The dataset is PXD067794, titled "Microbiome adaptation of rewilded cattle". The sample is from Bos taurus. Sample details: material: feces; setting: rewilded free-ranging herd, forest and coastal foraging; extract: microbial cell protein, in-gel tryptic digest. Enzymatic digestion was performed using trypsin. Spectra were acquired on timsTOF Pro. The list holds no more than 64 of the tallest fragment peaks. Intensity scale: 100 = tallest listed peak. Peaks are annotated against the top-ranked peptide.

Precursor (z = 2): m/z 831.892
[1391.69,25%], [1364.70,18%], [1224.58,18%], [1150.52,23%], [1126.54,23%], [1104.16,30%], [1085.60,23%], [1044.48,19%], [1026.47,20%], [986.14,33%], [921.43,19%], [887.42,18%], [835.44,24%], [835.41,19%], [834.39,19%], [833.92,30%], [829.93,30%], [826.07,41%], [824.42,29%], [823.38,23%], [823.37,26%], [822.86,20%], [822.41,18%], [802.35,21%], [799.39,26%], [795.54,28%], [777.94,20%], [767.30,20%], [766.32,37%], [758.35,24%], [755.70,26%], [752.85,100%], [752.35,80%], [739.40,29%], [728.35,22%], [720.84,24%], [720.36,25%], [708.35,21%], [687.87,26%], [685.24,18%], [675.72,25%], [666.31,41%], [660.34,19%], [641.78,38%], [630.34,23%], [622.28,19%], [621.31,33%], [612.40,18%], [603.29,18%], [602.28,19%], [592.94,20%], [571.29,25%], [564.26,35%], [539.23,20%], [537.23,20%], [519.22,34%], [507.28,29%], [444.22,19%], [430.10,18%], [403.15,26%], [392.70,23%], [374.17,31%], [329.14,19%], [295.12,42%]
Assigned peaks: none made
Proposed peptide: not identified